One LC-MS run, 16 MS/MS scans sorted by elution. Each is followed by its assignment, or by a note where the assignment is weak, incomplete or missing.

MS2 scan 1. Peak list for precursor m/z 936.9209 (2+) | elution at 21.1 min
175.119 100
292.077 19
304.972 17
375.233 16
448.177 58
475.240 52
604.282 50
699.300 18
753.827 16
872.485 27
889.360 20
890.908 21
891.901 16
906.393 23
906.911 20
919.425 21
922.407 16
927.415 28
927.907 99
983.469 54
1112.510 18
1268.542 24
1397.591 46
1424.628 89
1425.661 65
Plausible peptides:
1. MC(+57.02)RPSQEHLEEHYR at M+1 (99%)
Monoisotopic mass: 1870.8203 Da
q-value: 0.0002
Protein: Nucleoside diphosphate kinase (DPMN_116739, A0A9D4KPC5)
Position in protein: 42-55
Precursor neutral mass: 1871.827 Da (M+1 peak)
Ion assignments: 175.119 -> y1, 292.077 -> b2, 448.177 -> b3, 475.240 -> y3, 604.282 -> y4, 699.300 -> b11^2, 889.360 -> b7, 927.415 -> p-H2O^2, 927.907 -> p-NH3^2, 983.469 -> y7, 1112.510 -> y8, 1268.542 -> b10, 1397.591 -> b11

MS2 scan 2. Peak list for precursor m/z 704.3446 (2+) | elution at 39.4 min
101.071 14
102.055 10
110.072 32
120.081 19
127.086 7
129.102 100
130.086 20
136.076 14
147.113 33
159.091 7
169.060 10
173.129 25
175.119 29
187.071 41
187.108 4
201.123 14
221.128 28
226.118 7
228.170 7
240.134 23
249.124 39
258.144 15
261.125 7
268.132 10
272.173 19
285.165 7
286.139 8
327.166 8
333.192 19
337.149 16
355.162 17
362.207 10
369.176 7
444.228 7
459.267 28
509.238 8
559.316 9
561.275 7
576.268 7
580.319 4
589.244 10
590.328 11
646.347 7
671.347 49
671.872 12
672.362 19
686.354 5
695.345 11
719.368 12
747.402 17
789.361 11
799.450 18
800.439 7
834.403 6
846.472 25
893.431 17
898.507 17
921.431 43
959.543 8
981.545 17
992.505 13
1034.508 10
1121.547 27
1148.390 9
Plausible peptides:
1. EGVSLSDEKEWK at M+1 (99%)
Monoisotopic mass: 1405.6725 Da
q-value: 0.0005
Protein: arginine--tRNA ligase (DPMN_108006, A0A9D4QKG4)
Position in protein: 621-632
Precursor neutral mass: 1406.675 Da (M+1 peak)
Ion assignments: 102.055 -> a1, 129.102 -> y1-H2O, 130.086 -> y1-NH3, 147.113 -> y1, 159.091 -> immonium W, 169.060 -> b2-H2O, 187.071 -> b2, 258.144 -> a3, 268.132 -> b3-H2O, 286.139 -> b3, 333.192 -> y2, 355.162 -> b4-H2O, 444.228 -> y3-H2O, 561.275 -> y9^2, 590.328 -> y4, 719.368 -> y5, 834.403 -> y6, 921.431 -> y7, 1034.508 -> y8, 1121.547 -> y9

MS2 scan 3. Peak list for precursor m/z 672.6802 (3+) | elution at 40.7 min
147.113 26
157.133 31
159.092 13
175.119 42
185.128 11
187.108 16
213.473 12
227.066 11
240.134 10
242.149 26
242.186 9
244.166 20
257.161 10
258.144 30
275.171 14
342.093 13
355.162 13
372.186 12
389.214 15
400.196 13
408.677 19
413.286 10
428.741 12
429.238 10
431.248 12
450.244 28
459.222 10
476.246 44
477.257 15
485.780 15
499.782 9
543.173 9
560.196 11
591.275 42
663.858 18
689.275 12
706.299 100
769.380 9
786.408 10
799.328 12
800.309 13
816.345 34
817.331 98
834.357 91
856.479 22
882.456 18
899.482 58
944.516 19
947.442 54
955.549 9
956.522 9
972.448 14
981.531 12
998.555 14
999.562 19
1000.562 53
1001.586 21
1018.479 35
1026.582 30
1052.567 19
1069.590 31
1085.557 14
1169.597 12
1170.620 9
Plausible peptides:
1. IKK(+43.01)LEEDVAIQDDSNQK (85%)
Monoisotopic mass: 2015.0171 Da
Protein: Myosin motor domain-containing protein (DPMN_026642, A0A9D4RDQ0)
Position in protein: 873-889
Precursor neutral mass: 2015.019 Da
Ion assignments: 147.113 -> y1, 157.133 -> int(AI-CO), 185.128 -> int(AI), 242.149 -> int(IQ), 242.186 -> b2, 257.161 -> y2-H2O, 258.144 -> y2-NH3, 275.171 -> y2, 372.186 -> y3-NH3, 389.214 -> y3, 408.677 -> y7-H2O^2, 413.286 -> b3, 450.244 -> b7^2, 459.222 -> y4-NH3, 476.246 -> y4, 499.782 -> b8^2, 591.275 -> y5, 689.275 -> y6-NH3, 706.299 -> y6, 816.345 -> y7-H2O, 817.331 -> y7-NH3, 834.357 -> y7, 882.456 -> b7-NH3, 899.482 -> b7, 947.442 -> y8, 981.531 -> b8-NH3, 998.555 -> b8, 1018.479 -> y9, 1052.567 -> b9-NH3, 1069.590 -> b9

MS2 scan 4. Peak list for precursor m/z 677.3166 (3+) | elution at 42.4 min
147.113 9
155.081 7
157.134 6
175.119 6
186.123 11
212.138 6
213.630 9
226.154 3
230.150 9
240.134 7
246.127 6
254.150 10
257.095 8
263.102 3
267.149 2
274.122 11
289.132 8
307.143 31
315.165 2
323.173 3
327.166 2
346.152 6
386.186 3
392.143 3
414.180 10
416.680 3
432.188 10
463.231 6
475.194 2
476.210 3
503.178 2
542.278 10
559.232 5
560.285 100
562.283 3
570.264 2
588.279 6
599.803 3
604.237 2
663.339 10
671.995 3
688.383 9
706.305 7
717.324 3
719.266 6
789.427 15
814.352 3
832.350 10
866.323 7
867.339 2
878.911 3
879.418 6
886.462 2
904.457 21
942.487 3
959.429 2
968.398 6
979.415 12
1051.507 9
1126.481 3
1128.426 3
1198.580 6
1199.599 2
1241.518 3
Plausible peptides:
1. LC(+57.02)GKEEDFFDTKPGVC(+57.02)K (75%)
Precursor neutral mass: 2028.928 Da
Ion assignments: 147.113 -> y1, 155.081 -> int(PG), 186.123 -> int(GK), 212.138 -> int(TK-H2O), 226.154 -> int(KP), 230.150 -> int(TK), 246.127 -> a2, 254.150 -> int(PGV), 263.102 -> int(DF), 274.122 -> b2, 289.132 -> y2-H2O, 307.143 -> y2, 315.165 -> int(GKE), 346.152 -> int(C(+57.02)GK), 392.143 -> int(EDF), 414.180 -> int(PGVC(+57.02)), 416.680 -> b7^2, 463.231 -> y4, 475.194 -> int(C(+57.02)GKE), 560.285 -> y5, 570.264 -> b5-H2O, 588.279 -> b5, 599.803 -> y10^2, 688.383 -> y6, 717.324 -> b6, 789.427 -> y7, 814.352 -> b7-H2O, 832.350 -> b7, 878.911 -> y15^2, 879.418 -> y15^2+i, 904.457 -> y8, 979.415 -> b8, 1051.507 -> y9, 1126.481 -> b9, 1198.580 -> y10, 1241.518 -> b10

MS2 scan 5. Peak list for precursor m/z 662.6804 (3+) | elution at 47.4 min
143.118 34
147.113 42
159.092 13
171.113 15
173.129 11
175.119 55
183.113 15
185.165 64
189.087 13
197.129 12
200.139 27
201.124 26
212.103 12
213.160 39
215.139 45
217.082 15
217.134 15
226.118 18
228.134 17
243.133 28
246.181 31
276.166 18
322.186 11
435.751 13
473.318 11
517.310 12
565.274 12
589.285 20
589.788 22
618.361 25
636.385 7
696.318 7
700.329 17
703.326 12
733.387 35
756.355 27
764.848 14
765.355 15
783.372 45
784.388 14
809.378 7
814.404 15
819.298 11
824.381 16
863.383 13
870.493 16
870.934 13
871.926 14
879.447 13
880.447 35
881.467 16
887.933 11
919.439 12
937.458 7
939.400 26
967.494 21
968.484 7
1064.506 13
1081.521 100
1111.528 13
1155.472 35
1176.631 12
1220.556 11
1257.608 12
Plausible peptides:
1. VIVKNPDGSPAPGEVIEVK with a calcium ion in place of two protons (+37.947 Da); the site is not settled (35%)
Precursor neutral mass: 1985.019 Da
Ion assignments: 147.113 -> y1, 185.165 -> a2, 213.160 -> b2, 246.181 -> y2, 435.751 -> y8^2, 700.329 -> b14^2, 764.848 -> y15-H2O^2, 765.355 -> y15-H2O^2+i, 870.493 -> y8, 870.934 -> b17^2

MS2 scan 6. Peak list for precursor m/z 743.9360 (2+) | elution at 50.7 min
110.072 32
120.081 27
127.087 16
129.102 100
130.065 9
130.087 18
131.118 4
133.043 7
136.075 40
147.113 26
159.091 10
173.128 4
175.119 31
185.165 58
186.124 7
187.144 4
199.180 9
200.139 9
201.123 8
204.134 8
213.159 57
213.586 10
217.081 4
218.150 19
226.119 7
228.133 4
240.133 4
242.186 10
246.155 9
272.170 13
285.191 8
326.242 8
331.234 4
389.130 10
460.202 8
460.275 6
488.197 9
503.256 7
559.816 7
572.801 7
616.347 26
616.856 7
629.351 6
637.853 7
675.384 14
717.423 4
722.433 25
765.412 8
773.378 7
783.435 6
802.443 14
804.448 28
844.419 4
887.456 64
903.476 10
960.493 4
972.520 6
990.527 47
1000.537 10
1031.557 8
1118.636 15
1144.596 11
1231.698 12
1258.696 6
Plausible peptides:
1. VIIK(+43.01)WSEKEIAK (65%)
2. (+43.01)-VIIKWSEKEIAK (15%)
Precursor neutral mass: 1485.857 Da
Ion assignments under the best match: 129.102 -> y1-H2O, 130.087 -> y1-NH3, 147.113 -> y1, 159.091 -> immonium W, 185.165 -> a2, 200.139 -> y2-H2O, 201.123 -> y2-NH3, 213.159 -> b2, 218.150 -> y2, 326.242 -> b3, 331.234 -> y3, 460.275 -> y4, 572.801 -> y9-NH3^2, 629.351 -> y10-NH3^2, 637.853 -> y10^2, 717.423 -> y6, 804.448 -> y7, 972.520 -> y8-H2O, 990.527 -> y8, 1144.596 -> y9-NH3

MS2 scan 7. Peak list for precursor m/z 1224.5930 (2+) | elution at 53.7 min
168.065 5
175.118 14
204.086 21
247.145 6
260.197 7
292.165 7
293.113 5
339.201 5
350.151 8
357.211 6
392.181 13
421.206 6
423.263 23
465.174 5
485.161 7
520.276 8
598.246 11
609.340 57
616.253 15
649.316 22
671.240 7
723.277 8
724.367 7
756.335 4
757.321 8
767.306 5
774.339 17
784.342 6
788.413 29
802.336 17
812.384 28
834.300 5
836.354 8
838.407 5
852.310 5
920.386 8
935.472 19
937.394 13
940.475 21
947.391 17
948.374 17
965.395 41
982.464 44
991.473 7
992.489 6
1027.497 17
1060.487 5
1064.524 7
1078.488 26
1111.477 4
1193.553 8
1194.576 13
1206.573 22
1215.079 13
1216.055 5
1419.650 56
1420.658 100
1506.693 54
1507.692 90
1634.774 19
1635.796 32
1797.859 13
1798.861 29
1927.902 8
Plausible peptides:
1. KEVYEYKSPEEEFPSGMLQR at M+2 (99%)
Monoisotopic mass: 2445.1522 Da
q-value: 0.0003
Protein: Rho GDP-dissociation inhibitor (DPMN_025019, A0A9D4LPZ7)
Position in protein: 9-28
Precursor neutral mass: 2447.171 Da (M+2 peak)
Ion assignments: 175.118 -> y1, 339.201 -> b3-H2O, 357.211 -> b3, 392.181 -> int(EVY), 421.206 -> int(EYK), 520.276 -> b4, 649.316 -> b5, 756.335 -> b12^2, 788.413 -> y7, 812.384 -> b6, 935.472 -> y8, 940.475 -> b7, 1027.497 -> b8, 1064.524 -> y9, 1193.553 -> y10, 1215.079 -> p-NH3^2, 1419.650 -> y12, 1420.658 -> y12+i, 1506.693 -> y13, 1507.692 -> y13+i, 1634.774 -> y14, 1797.859 -> y15, 1798.861 -> y15+i

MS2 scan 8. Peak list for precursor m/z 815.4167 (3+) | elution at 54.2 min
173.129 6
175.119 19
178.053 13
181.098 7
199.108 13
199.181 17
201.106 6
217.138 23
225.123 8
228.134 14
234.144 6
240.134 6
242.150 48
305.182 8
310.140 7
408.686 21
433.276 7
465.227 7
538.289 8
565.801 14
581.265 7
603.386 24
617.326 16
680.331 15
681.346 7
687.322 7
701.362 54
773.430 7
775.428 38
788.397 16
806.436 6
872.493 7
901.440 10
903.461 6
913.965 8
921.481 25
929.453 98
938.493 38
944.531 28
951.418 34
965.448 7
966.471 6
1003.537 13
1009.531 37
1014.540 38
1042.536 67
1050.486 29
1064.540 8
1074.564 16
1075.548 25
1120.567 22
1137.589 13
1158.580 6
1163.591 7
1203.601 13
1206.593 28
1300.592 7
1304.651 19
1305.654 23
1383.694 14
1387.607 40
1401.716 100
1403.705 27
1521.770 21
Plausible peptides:
1. IQVGTVHADPGMVQAYGDGLKTGK at M+2 (99%)
Monoisotopic mass: 2441.2373 Da
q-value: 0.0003
Protein: Uncharacterized protein (DPMN_118122, A0A9D4JN80)
Position in protein: 3614-3637
Precursor neutral mass: 2443.228 Da (M+2 peak)
Ion assignments: 225.123 -> b2-NH3, 242.150 -> b2, 305.182 -> y3, 433.276 -> y4, 538.289 -> b11^2, 603.386 -> y6, 775.428 -> y8, 903.461 -> b9-H2O, 921.481 -> b9, 938.493 -> y9, 1009.531 -> y10, 1075.548 -> b11, 1120.567 -> y11-NH3, 1137.589 -> y11, 1206.593 -> b12, 1305.654 -> b13, 1521.770 -> y15

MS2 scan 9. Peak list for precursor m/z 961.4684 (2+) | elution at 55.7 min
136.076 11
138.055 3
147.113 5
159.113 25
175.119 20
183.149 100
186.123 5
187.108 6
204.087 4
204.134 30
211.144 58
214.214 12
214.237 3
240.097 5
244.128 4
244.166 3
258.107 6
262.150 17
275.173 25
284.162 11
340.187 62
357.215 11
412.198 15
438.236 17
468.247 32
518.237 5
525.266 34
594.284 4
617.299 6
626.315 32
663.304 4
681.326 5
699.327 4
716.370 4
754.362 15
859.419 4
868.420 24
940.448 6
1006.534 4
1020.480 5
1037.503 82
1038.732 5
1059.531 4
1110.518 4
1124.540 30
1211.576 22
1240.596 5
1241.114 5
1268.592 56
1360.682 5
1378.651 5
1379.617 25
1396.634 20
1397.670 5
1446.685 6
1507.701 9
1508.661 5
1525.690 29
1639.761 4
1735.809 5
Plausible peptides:
1. SVPIEQGSSPWQTSYAGK (99%)
Monoisotopic mass: 1920.9218 Da
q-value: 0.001
Protein: Endoglucanase (DPMN_065642, A0A9D3YWV0)
Position in protein: 22-39
Precursor neutral mass: 1920.922 Da
Ion assignments: 136.076 -> immonium Y, 147.113 -> y1, 159.113 -> a2, 183.149 -> int(PI-CO), 186.123 -> y2-H2O, 187.108 -> b2, 204.134 -> y2, 211.144 -> int(PI), 240.097 -> int(EQ-H2O), 258.107 -> int(EQ), 275.173 -> y3, 284.162 -> b3, 340.187 -> int(PIE), 412.198 -> int(PWQ), 438.236 -> y4, 468.247 -> int(PIEQ), 525.266 -> y5, 626.315 -> y6, 754.362 -> y7, 859.419 -> y16-H2O^2, 868.420 -> y16^2, 940.448 -> y8, 1020.480 -> y9-NH3, 1037.503 -> y9, 1124.540 -> y10, 1211.576 -> y11, 1268.592 -> y12, 1378.651 -> y13-H2O, 1379.617 -> y13-NH3, 1396.634 -> y13, 1397.670 -> b13, 1507.701 -> y14-H2O, 1508.661 -> y14-NH3, 1525.690 -> y14, 1735.809 -> y16

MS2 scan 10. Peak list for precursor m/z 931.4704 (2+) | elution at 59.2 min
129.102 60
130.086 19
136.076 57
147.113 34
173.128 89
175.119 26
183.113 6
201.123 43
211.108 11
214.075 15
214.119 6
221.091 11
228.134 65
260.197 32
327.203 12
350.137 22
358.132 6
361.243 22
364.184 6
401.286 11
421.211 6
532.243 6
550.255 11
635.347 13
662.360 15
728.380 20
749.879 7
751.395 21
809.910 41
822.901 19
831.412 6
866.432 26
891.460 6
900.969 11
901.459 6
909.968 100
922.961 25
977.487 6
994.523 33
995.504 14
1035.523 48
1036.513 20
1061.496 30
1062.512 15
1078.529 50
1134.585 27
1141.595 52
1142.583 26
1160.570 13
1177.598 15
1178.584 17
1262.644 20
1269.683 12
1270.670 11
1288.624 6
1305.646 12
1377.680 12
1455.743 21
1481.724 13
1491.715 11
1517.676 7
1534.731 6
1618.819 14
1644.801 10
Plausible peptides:
1. SIYGEK(+43.01)FKDENFTLK (75%)
Precursor neutral mass: 1860.926 Da
Ion assignments: 129.102 -> y1-H2O, 130.086 -> y1-NH3, 136.076 -> immonium Y, 147.113 -> y1, 173.128 -> a2, 183.113 -> b2-H2O, 201.123 -> b2, 260.197 -> y2, 350.137 -> int(YGE), 361.243 -> y3, 364.184 -> b3, 421.211 -> b4, 532.243 -> b5-H2O, 550.255 -> b5, 749.879 -> y12^2, 751.395 -> y6, 822.901 -> y13-NH3^2, 831.412 -> y13^2, 866.432 -> y7, 922.961 -> p-NH3^2, 977.487 -> y8-NH3, 994.523 -> y8, 1141.595 -> y9, 1481.724 -> y12-NH3, 1644.801 -> y13-NH3

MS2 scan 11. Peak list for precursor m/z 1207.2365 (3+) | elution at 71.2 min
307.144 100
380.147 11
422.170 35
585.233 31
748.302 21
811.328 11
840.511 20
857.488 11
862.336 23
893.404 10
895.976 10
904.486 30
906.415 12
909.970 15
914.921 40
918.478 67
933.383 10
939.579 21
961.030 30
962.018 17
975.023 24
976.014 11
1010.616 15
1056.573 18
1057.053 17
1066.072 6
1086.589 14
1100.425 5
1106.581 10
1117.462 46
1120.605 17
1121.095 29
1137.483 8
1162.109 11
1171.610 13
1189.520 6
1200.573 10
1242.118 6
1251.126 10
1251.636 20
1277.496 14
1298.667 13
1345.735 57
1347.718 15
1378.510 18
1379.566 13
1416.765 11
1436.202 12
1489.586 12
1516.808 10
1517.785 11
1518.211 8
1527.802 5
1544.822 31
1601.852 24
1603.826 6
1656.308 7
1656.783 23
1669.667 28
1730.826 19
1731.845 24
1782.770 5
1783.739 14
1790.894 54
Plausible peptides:
1. RPFGVGLLVAGYDAQGPHIYQTC(+57.02)PSANYYDC(+57.02)K at M+2 (75%)
2. RPFGVGLLVAGYDAQGPHIYQ(+0.98)TC(+57.02)PSANYYDC(+57.02)K at M+1 (20%)
Protein: Proteasome subunit alpha type (DPMN_044911, A0A9D4HZ59)
Position in protein: 126-157
Precursor neutral mass: 3618.688 Da (M+2 peak)
Ion assignments under the best match: 307.144 -> y2, 422.170 -> y3, 585.233 -> y4, 748.302 -> y5, 840.511 -> b8, 862.336 -> y6, 909.970 -> b18-NH3^2, 918.478 -> b18^2, 933.383 -> y7, 939.579 -> b9, 975.023 -> b19^2, 1010.616 -> b10, 1056.573 -> b20^2, 1100.425 -> y9-NH3, 1117.462 -> y9, 1120.605 -> b21^2, 1162.109 -> b22-H2O^2, 1200.573 -> p-H2O^3, 1242.118 -> b23-H2O^2, 1251.126 -> b23^2, 1251.636 -> b23^2+i, 1277.496 -> y10, 1345.735 -> b13, 1416.765 -> b14, 1489.586 -> y12-NH3, 1527.802 -> b15-NH3, 1544.822 -> b15, 1601.852 -> b16, 1656.308 -> b30^2, 1669.667 -> y13, 1782.770 -> y14

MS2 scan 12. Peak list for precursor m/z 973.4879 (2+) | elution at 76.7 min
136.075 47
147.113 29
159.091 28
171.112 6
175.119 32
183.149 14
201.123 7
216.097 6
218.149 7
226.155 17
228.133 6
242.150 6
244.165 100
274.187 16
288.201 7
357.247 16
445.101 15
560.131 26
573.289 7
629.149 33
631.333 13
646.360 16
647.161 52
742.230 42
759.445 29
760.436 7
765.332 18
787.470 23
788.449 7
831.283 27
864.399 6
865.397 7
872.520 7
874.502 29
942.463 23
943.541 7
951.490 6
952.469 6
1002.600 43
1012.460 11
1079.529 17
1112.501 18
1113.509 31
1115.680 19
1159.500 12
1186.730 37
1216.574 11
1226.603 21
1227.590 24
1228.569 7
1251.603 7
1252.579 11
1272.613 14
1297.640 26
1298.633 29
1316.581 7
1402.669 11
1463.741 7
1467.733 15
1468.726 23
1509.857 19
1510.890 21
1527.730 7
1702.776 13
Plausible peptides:
1. C(+39.99)EGDDSIAIKSPIGYLPK (70%)
Precursor neutral mass: 1944.961 Da
Ion assignments: 136.075 -> immonium Y, 147.113 -> y1, 171.112 -> int(IG), 201.123 -> int(SI), 226.155 -> y2-H2O, 244.165 -> y2, 357.247 -> y3, 445.101 -> b4, 560.131 -> b5, 629.149 -> b6-H2O, 647.161 -> b6, 742.230 -> b7-H2O, 787.470 -> y7, 831.283 -> b8, 874.502 -> y8, 1002.600 -> y9, 1115.680 -> y10, 1159.500 -> b11, 1186.730 -> y11

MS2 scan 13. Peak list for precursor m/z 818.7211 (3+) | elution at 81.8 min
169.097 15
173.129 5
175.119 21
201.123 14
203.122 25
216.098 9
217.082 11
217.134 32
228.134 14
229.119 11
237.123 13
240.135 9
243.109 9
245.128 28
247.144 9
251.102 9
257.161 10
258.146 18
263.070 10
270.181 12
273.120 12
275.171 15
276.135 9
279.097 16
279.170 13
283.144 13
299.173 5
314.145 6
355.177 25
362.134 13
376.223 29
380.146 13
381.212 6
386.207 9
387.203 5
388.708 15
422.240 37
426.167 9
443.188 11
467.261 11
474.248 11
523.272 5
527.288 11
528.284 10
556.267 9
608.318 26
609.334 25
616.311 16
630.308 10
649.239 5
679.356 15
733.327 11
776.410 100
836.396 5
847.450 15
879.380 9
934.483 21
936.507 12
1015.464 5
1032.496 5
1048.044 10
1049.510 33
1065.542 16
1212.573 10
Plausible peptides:
1. VMSQGLVFYDTYDSAPAWFQK at M+1 (99%)
Monoisotopic mass: 2452.1409 Da
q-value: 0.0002
Precursor neutral mass: 2453.141 Da (M+1 peak)
Ion assignments: 203.122 -> a2, 240.135 -> int(APA), 257.161 -> y2-H2O, 258.146 -> y2-NH3, 270.181 -> int(GLV), 273.120 -> int(SQG), 275.171 -> y2, 299.173 -> int(QGL), 355.177 -> int(PAW), 362.134 -> int(YDT-H2O), 380.146 -> int(YDT), 388.708 -> y6^2, 422.240 -> y3, 426.167 -> int(FYD), 608.318 -> y4, 616.311 -> b6, 630.308 -> int(PAWFQ), 679.356 -> y5, 776.410 -> y6, 847.450 -> y7, 934.483 -> y8, 1049.510 -> y9, 1212.573 -> y10

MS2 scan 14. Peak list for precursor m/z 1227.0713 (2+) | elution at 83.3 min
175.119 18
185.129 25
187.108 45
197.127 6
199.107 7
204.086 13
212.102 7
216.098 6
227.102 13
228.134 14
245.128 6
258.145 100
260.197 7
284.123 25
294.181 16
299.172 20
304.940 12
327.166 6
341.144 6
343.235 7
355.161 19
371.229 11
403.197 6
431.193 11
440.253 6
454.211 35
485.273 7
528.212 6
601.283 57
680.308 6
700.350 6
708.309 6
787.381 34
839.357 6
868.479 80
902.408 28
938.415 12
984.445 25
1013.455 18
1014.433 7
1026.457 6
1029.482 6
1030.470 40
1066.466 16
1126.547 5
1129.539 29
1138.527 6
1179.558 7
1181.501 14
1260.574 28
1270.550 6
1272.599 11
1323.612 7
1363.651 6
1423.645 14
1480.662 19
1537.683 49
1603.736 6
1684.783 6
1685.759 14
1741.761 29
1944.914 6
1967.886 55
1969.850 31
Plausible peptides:
1. SVALNPEGFGGYMVQDSVFC(+57.02)FK at M+1 (99%)
Monoisotopic mass: 2451.1239 Da
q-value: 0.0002
Protein: Thiaminase-2/PQQC domain-containing protein (DPMN_120803, A0A9D4GP05)
Position in protein: 61-82
Precursor neutral mass: 2452.128 Da (M+1 peak)
Ion assignments: 185.129 -> int(AL), 187.108 -> b2, 199.107 -> int(PE-CO), 212.102 -> int(NP), 227.102 -> int(PE), 228.134 -> int(LN), 258.145 -> b3, 284.123 -> int(PEG), 294.181 -> y2, 299.172 -> int(ALN), 341.144 -> int(NPE), 343.235 -> a4, 371.229 -> b4, 431.193 -> int(PEGF), 454.211 -> y3, 485.273 -> b5, 601.283 -> y4, 700.350 -> y5, 787.381 -> y6, 902.408 -> y7, 984.445 -> y17^2, 1013.455 -> y8-NH3, 1030.470 -> y8, 1129.539 -> y9, 1260.574 -> y10, 1323.612 -> b13, 1423.645 -> y11, 1480.662 -> y12, 1537.683 -> y13, 1741.761 -> y15, 1967.886 -> y17

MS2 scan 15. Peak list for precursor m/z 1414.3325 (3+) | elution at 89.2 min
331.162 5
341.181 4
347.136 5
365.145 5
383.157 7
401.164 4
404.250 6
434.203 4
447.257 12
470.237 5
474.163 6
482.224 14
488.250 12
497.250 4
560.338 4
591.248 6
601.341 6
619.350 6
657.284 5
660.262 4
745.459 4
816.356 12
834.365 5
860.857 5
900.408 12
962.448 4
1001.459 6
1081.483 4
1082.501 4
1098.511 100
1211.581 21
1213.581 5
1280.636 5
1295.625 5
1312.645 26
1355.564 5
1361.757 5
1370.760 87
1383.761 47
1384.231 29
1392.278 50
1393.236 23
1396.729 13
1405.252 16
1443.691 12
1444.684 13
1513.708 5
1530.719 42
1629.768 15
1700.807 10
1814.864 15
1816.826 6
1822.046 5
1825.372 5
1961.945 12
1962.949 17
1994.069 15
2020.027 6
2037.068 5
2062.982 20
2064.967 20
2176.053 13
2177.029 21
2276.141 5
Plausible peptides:
1. ETTC(+57.02)VSGVESAAYSNYMLVITFNAVSMTLPTSGVC(+57.02)NHAR at M+3 (80%)
2. ETTC(+57.02)VSGVESAAYSN(+0.98)YMLVITFNAVSMTLPTSGVC(+57.02)NHAR at M+2 (5%)
Protein: Uncharacterized protein (DPMN_171593, A0A9D4E1G3)
Position in protein: 102-140
Precursor neutral mass: 4239.976 Da (M+3 peak)
Ion assignments under the best match: 347.136 -> int(C(+57.02)VS), 365.145 -> int(YSN), 434.203 -> int(TFNA), 474.163 -> b4-H2O, 497.250 -> y4, 591.248 -> b5, 657.284 -> y5, 660.262 -> b6-H2O, 816.356 -> b8-H2O, 834.365 -> b8, 900.408 -> y8, 1001.459 -> y9, 1081.483 -> y10-NH3, 1098.511 -> y10, 1211.581 -> y11, 1295.625 -> y12-NH3, 1312.645 -> y12, 1355.564 -> b13, 1443.691 -> y13, 1444.684 -> y13+i, 1513.708 -> y14-NH3, 1530.719 -> y14, 1629.768 -> y15, 1700.807 -> y16, 1814.864 -> y17, 1961.945 -> y18, 1962.949 -> y18+i, 2062.982 -> y19, 2176.053 -> y20

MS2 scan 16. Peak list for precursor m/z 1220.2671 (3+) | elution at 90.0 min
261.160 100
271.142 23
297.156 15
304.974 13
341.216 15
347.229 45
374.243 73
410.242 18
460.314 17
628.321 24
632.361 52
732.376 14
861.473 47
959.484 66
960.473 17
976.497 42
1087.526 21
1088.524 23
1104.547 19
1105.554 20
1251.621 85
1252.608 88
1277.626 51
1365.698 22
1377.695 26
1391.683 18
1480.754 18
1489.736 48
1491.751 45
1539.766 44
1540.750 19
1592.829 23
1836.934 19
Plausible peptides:
1. LFIVQDQDPQALSMSFDELN(+0.98)LFQDTQGDLVTK at M+2 (35%)
2. LFIVQDQDPQALSMSFDELNLFQ(+0.98)DTQGDLVTK at M+2 (25%)
3. LFIVQDQDPQALSMSFDELNLFQDTQGDLVTK at M+3 (25%)
Protein: TBC1 domain family member 15 (DPMN_040920, A0A9D4CYG3)
Position in protein: 157-188
Precursor neutral mass: 3657.779 Da (M+2 peak)
Ion assignments under the best match: 261.160 -> b2, 297.156 -> int(PQA), 341.216 -> int(IVQ), 347.229 -> y3, 374.243 -> b3, 410.242 -> int(PQAL), 460.314 -> y4, 632.361 -> y6, 861.473 -> y8, 959.484 -> b8, 976.497 -> y9, 1087.526 -> y10-NH3, 1088.524 -> y10-NH3+i, 1104.547 -> y10, 1105.554 -> y10+i, 1251.621 -> y11, 1592.829 -> y14

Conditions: The analysed material came from Dreissena polymorpha. Cleavage enzyme: trypsin. The instrument in this experiment was Q Exactive.